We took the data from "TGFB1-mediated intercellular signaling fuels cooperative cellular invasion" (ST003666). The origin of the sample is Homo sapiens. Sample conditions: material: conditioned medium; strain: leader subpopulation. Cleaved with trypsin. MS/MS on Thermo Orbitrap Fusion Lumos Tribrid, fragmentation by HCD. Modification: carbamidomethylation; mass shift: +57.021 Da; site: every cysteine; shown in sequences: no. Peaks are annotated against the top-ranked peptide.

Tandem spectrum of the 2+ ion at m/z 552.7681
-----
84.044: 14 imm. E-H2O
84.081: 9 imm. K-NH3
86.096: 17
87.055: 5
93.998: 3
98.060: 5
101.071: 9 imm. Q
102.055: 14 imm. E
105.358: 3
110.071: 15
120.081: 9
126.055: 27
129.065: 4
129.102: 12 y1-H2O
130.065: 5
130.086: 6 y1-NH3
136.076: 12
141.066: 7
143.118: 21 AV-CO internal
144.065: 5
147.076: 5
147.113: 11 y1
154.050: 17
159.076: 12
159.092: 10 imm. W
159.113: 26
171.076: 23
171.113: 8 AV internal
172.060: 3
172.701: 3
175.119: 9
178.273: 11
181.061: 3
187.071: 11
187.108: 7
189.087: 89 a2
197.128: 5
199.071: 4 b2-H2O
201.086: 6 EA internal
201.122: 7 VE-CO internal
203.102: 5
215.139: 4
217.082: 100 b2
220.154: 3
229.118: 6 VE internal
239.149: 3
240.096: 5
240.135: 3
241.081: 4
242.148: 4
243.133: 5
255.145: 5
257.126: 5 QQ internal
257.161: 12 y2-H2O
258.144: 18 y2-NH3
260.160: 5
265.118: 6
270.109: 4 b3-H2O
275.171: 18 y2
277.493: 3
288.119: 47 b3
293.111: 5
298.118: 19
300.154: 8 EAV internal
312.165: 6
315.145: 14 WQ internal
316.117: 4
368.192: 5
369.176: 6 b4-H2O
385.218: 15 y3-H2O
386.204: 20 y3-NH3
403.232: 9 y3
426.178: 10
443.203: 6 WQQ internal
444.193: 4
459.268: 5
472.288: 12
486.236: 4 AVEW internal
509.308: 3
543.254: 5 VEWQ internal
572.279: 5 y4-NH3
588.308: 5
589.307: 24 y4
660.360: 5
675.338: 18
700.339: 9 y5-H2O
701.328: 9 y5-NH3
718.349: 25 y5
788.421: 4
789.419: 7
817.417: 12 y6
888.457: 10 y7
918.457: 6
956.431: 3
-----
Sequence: SEAVEWQQK 99%
Mods: none | Elemental formula: C48H73N13O17 | Theoretical neutral mass: 1103.5247 Da | Bond coverage: 7 of 8 | Protein: Moesin (MSN, P26038) | Organism: Homo sapiens | Termini: one end was not made by the enzyme